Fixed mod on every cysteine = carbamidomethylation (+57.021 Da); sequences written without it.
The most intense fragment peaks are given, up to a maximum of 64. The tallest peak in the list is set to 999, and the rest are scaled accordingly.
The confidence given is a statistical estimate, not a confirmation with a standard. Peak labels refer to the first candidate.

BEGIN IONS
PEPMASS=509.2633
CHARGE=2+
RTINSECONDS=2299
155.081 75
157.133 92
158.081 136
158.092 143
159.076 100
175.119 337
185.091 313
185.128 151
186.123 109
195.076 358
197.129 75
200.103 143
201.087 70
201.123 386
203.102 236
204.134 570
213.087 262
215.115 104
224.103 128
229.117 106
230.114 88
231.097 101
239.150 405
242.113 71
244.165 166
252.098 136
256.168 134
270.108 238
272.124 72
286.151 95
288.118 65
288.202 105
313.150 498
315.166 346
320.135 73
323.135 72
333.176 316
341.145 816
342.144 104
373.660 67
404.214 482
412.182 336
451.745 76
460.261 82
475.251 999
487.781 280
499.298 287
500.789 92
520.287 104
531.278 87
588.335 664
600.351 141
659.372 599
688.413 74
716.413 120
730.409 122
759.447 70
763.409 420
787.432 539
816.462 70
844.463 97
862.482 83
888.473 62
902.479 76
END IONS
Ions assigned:
ion	m/z
y2	204.134
y3	333.176
y4	404.214
y5	475.251
y6	588.335
y7	659.372
y8	730.409
y9	787.432
y10	888.473
b2	231.097
b3	288.118
y2-H2O	186.123
y3-H2O	315.166
b2-H2O	213.087
b3-H2O	270.108
b4-H2O	341.145
b5-H2O	412.182
a2	203.102
internal AL-CO	157.133
internal TG	159.076
internal AL	185.128
internal GAA	200.103
internal AE	201.087
internal TGA	230.114
internal AAE	272.124
ID: ETGAALAAEGK (confidence 0.99)
Modified residues: none | Formula: C42H72N12O17 | Calculated mass: 1016.5138 Da | Cleavages seen: 9 of 10 | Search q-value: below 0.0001 | Source protein: Copper-translocating P-type ATPase (SPO0794, Q5LVA8) | Species: Ruegeria pomeroyi | Neutral mass: 1016.512 Da

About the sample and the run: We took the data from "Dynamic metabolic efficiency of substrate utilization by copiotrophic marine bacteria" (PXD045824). Organisms in this study: Alteromonas macleodii and Ruegeria pomeroyi DSS-3. Sample conditions: strain: DSS-3; material: cells; medium: acetate. The proteins underwent trypsin digestion. Instrument: Orbitrap Fusion.